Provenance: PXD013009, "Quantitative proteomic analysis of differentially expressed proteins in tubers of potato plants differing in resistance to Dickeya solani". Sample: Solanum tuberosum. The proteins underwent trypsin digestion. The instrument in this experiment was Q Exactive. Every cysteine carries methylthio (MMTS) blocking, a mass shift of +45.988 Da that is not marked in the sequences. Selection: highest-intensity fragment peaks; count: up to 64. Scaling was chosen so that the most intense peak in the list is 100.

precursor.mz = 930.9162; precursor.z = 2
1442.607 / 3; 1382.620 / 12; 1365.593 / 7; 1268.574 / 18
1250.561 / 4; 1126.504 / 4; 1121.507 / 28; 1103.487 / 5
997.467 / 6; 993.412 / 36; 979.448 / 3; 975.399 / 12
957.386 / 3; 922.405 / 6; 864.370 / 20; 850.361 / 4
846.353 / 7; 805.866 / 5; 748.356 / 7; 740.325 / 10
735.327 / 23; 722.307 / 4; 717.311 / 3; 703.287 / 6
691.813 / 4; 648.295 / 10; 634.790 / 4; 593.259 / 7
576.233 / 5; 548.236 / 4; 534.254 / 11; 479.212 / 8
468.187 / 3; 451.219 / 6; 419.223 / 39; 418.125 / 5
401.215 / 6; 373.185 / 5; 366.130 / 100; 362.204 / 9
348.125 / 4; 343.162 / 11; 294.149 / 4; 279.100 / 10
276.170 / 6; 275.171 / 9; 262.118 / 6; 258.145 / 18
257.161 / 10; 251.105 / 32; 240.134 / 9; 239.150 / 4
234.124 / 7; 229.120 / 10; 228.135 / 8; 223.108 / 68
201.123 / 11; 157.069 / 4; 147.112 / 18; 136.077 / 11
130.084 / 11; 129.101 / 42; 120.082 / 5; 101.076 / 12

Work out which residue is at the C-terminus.
Lysine [K].

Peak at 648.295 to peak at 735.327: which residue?
The residue mass of serine (S) is 87.032, which matches the gap of 87.032.

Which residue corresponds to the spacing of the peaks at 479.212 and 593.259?
The spacing comes out at 114.047. That corresponds to asparagine (N), residue mass 114.043.

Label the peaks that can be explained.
{"y1+": 147.112, "y2+": 275.171, "y3+": 362.204, "y4+": 419.223, "y5+": 534.254, "y6+": 648.295, "y7+": 735.327, "y8+": 864.370, "y9+": 993.412, "y10+": 1121.507, "y11+": 1268.574, "y11++": 634.790, "y12+": 1382.620, "y12++": 691.813, "y13++": 748.356, "y14++": 805.866, "b2+": 251.105, "b3+": 366.130, "b4+": 479.212, "b5+": 593.259, "b6+": 740.325, "b8+": 997.467, "b9+": 1126.504, "b12+": 1442.607, "y1-H2O+": 129.101, "y1-NH3+": 130.084, "y2-H2O+": 257.161, "y2-NH3+": 258.145, "y4-H2O+": 401.215, "y7-H2O+": 717.311, "y8-H2O+": 846.353, "y9-H2O+": 975.399, "y10-H2O+": 1103.487, "y11-H2O+": 1250.561, "y12-NH3+": 1365.593, "b5-NH3+": 576.233, "b6-H2O+": 722.307, "b8-H2O+": 979.448, "a2+": 223.108, "a4+": 451.219, "precursor-NH3++": 922.405, "int DL-CO": 201.123, "int LN": 228.135, "int DL": 229.120, "int NF-CO": 234.124, "int NF": 262.118, "int FK": 276.170, "int YD": 279.100, "int DLN": 343.162, "Imm-F": 120.082, "Imm-Y": 136.077}

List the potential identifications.
1. SYDLNFKEESNDGSQK: firm

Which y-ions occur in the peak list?
y1, y2, y3, y4, y5, y6, y7, y8, y9, y10, y11, y12, y13 and y14.

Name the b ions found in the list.
b2, b3, b4, b5, b6, b8, b9 and b12.

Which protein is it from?
phosphopyruvate hydratase (KY290_038217, A0ABQ7TXS6), residues 262 to 277 (shared; other genes: 2).

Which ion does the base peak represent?
The peak at m/z 366.130 is the ion b3+, which here means the first 3 residues (SYD), charge 1+.